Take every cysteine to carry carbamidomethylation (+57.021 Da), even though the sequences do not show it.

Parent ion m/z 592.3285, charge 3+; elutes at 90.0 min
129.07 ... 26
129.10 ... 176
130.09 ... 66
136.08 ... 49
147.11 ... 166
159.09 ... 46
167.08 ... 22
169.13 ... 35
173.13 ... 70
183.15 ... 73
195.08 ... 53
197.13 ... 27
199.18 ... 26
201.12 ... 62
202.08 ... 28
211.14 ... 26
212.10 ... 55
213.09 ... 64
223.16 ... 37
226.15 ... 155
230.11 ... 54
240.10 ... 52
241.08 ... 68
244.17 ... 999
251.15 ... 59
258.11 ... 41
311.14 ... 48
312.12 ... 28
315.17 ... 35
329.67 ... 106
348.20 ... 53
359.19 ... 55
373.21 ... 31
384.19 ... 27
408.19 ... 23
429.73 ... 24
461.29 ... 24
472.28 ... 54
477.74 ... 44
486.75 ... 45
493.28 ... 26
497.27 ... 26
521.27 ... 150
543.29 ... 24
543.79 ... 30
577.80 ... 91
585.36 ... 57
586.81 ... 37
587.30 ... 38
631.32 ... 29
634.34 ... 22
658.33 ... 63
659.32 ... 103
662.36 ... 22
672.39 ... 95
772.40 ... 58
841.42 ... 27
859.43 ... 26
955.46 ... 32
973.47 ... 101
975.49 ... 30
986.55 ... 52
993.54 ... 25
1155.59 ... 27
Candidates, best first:
1. QEAPIHISNLSLIDPK	0.99
Modifications: none
Calculated mass: 1773.9625 Da
Error: +0.7 ppm
Share of listed intensity explained: 82%
Precursor neutral mass: 1773.964 Da
Residues whose order the peaks leave open: Q1-E2, A3-I7, S8-L10
Assigned peaks: 129.10 = y1-18, 130.09 = y1-17, 147.11 = y1, 173.13 = int. IS-28, 183.15 = int. PI-28, 201.12 = int. IS, 202.08 = int. SN, 211.14 = int. PI, 213.09 = int. DP, 223.16 = int. IH-28, 226.15 = y2-18, 230.11 = a2, 240.10 = b2-18, 241.08 = b2-17, 244.17 = y2, 251.15 = int. IH, 258.11 = b2, 311.14 = b3-18, 312.12 = b3-17, 315.17 = int. ISN, 329.67 = b6-18^2, 348.20 = int. PIH, 359.19 = y3, 408.19 = b4-18, 429.73 = b8-18^2, 461.29 = int. PIHI, 472.28 = y4, 486.75 = b9-18^2, 521.27 = b5-18, 543.29 = b10-18^2, 543.79 = b10-18^2 isotope, 585.36 = y5, 586.81 = b11-18^2, 587.30 = b11-17^2, 658.33 = b6-18, 659.32 = b6-17, 662.36 = int. PIHISN, 672.39 = y6, 772.40 = b7-17, 859.43 = b8-17, 973.47 = b9-17, 986.55 = y9

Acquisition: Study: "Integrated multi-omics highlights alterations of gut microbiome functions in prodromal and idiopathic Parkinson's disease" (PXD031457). Proteolysis: trypsin. Acquisition instrument: Q Exactive HF.